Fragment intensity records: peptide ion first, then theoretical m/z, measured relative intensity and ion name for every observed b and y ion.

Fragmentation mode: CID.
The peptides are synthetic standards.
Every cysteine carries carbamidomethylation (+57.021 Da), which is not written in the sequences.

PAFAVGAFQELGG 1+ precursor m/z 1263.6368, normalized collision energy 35
387.203 <3> [b4];
486.271 <7> [b5];
503.246 <2> [y5];
543.293 <4> [b6];
614.330 <18> [b7];
650.314 <1> [y6];
721.352 <2> [y7];
761.398 <21> [b8];
778.373 <10> [y8];
877.441 <9> [y9];
889.457 <23> [b9];
948.479 <4> [y10];
1018.499 <65> [b10];
1095.547 <6> [y11];
1131.583 <100> [b11];
1188.605 <33> [b12]

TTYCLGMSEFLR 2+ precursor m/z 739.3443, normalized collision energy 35
288.203 <5> [y2];
366.166 <2> [b3];
435.271 <14> [y3];
526.197 <8> [b4];
556.765 <2> [y9 2+];
564.314 <14> [y4];
638.297 <75> [y10 2+];
639.281 <17> [b5];
651.346 <42> [y5];
688.820 <2> [y11 2+];
696.302 <5> [b6];
782.387 <23> [y6];
827.343 <9> [b7];
839.408 <100> [y7];
914.375 <4> [b8];
952.492 <37> [y8];
1043.417 <4> [b9];
1112.523 <28> [y9];
1190.486 <4> [b10];
1275.586 <16> [y10];
1303.570 <6> [b11]

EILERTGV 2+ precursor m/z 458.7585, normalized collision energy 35
175.108 <9> [y2];
243.134 <28> [b2];
276.155 <13> [y3];
337.695 <100> [y6 2+];
356.218 <2> [b3];
400.219 <1> [b7 2+];
432.257 <68> [y4];
485.261 <1> [b4];
561.299 <55> [y5];
641.362 <2> [b5];
674.383 <34> [y6];
799.431 <1> [b7]

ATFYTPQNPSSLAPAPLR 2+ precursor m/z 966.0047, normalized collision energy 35
320.160 <2> [b3];
385.256 <12> [y3];
456.293 <5> [y4];
483.224 <5> [b4];
504.795 <2> [y10 2+];
553.346 <72> [y5];
584.271 <16> [b5];
624.383 <49> [y6];
674.373 <35> [y13 2+];
681.324 <2> [b6];
724.896 <27> [y14 2+];
737.467 <8> [y7];
806.428 <14> [y15 2+];
809.383 <7> [b7];
824.499 <10> [y8];
879.962 <14> [y16 2+];
911.531 <8> [y9];
923.426 <20> [b8];
930.486 <13> [y17 2+];
1008.584 <54> [y10];
1020.479 <3> [b9];
1107.510 <5> [b10];
1122.627 <14> [y11];
1194.543 <2> [b11];
1250.685 <4> [y12];
1307.627 <15> [b12];
1347.738 <100> [y13];
1378.664 <27> [b13];
1448.786 <16> [y14];
1475.717 <3> [b14];
1546.754 <7> [b15];
1611.849 <1> [y15];
1756.891 <2> [b17]

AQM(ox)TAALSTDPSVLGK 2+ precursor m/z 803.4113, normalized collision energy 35
317.218 <12> [y3];
347.138 <3> [b3];
416.287 <2> [y4];
448.186 <2> [b4];
503.319 <1> [y5];
508.785 <2> [y10 2+];
519.223 <12> [b5];
590.260 <15> [b6];
600.372 <47> [y6];
703.344 <47> [b7];
715.398 <25> [y7];
767.893 <3> [y15 2+];
790.376 <13> [b8];
816.446 <28> [y8];
891.424 <8> [b9];
903.478 <100> [y9];
1006.451 <22> [b10];
1016.562 <51> [y10];
1087.599 <61> [y11];
1158.636 <10> [y12];
1190.536 <1> [b12];
1259.684 <13> [y13];
1289.604 <13> [b13];
1402.688 <11> [b14];
1406.720 <5> [y14];
1459.710 <2> [b15]

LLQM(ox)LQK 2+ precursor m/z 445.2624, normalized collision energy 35
147.113 <6> [y1];
227.175 <25> [b2];
275.171 <3> [y2];
332.178 <13> [y5 2+];
355.234 <5> [b3];
388.255 <11> [y3];
388.720 <2> [y6 2+];
502.269 <3> [b4];
535.291 <12> [y4];
615.353 <8> [b5];
663.349 <100> [y5];
743.412 <21> [b6];
776.433 <7> [y6]